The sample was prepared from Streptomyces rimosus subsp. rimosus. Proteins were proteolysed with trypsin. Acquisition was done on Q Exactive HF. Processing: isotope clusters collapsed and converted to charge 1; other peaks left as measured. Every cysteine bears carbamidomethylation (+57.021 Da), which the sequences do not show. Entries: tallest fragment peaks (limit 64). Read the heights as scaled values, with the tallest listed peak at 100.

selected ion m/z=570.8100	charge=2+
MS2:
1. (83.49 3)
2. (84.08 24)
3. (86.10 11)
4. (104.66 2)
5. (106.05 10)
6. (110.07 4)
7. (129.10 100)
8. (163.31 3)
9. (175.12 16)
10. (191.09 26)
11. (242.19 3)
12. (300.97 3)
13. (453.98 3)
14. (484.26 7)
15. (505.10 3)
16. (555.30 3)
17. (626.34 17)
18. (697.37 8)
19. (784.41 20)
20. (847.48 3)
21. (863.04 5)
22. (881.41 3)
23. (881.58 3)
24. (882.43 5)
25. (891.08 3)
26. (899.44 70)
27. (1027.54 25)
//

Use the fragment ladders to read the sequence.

From precursor m/z 570.8100 and charge 2+, the neutral mass comes to 1139.605 Da.

y ladder as read from the C-terminus, with water plus a proton (19.018) as the base:
y1 175.12: +156.10 = R
y(n) 484.26: +309.14 = an open gap
y(n) 555.30: +71.04 = A
y(n) 626.34: +71.04 = A
y(n) 697.37: +71.03 = A
y(n) 784.41: +87.04 = S
y(n) 899.44: +115.03 = D
y(n) 1027.54: +128.10 = K
From the last y ion up to MH+: 113.07 = L/I

What the steps support is LKDSAAA(309.14 Da)R; they leave the rest open. Read L as L or I.

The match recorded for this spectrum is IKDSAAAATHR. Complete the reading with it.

Gap 309.14 -> ATH (309.144)
The peptide's calculated mass is 1139.605 Da.

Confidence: 0.99
Interpreted peaks: 175.12 y1+; 484.26 y4+; 555.30 y5+; 626.34 y6+; 697.37 y7+; 784.41 y8+; 899.44 y9+; 1027.54 y10+; 242.19 b2+; 881.41 y9-H2O+; 84.08 imm. K-NH3; 86.10 imm. L/I; 110.07 imm. H